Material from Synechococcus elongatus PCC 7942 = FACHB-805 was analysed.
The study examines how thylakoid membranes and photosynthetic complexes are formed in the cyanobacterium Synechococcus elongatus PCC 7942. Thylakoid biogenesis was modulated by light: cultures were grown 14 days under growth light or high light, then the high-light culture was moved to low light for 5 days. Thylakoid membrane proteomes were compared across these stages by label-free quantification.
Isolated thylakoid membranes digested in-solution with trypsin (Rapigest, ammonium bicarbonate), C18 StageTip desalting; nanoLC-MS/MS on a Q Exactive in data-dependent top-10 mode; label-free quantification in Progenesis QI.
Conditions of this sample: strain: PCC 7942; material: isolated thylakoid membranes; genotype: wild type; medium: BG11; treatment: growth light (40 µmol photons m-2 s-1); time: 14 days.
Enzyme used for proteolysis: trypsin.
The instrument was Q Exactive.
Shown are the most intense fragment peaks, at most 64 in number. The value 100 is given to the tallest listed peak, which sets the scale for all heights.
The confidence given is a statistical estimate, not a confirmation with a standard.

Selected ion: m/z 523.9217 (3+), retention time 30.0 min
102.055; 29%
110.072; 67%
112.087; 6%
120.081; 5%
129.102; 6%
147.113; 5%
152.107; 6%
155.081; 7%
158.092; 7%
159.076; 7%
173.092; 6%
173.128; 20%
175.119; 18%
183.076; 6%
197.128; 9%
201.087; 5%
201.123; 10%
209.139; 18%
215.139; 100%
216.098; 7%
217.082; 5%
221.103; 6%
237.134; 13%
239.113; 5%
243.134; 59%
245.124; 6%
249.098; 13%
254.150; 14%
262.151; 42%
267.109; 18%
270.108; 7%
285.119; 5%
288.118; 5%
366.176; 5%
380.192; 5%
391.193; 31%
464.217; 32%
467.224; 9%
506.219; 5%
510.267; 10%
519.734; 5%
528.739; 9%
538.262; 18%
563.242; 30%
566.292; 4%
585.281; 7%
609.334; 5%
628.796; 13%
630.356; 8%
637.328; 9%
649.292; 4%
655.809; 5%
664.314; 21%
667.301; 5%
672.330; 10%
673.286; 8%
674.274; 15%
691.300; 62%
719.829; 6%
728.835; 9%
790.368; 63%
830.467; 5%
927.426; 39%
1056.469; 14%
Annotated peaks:
y1 175.119
y2 262.151
y3 391.193
y4 506.219
y5 563.242
y6 691.300
y7 790.368
y8 927.426
y8²⁺ 464.217
y9 1056.469
y9²⁺ 528.739
y10²⁺ 585.281
y11²⁺ 628.796
y12²⁺ 664.314
y13²⁺ 728.835
b2 243.134
y1-NH3 158.092
y2-NH3 245.124
y6-H2O 673.286
y6-NH3 674.274
y9-H2O²⁺ 519.734
y13-H2O²⁺ 719.829
a2 215.139
AS internal 159.076
EA-CO internal 173.092
SL-CO internal 173.128
EA-H2O internal 183.076
EA internal 201.087
SL internal 201.123
HV-CO internal 209.139
ES internal 217.082
HV internal 237.134
EH-CO internal 239.113
EH-H2O internal 249.098
EH internal 267.109
EAS-H2O internal 270.108
EAS internal 288.118
EHV internal 366.176
LEH internal 380.192
SLEH internal 467.224
immonium E 102.055
immonium H 110.072
immonium R-NH3 112.087
Suggested sequence: LEASLEHVQGDESR (confidence 99%)
Formula: C64H104N20O26 | Matched intensity: 85% | Bonds covered: 13 of 13 | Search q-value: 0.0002 | Protein match: Transcriptional regulator, XRE family (Synpcc7942_1919, Q31LX0) | Species: Synechococcus elongatus | Measured neutral mass: 1568.743 Da | Order taken from the database: none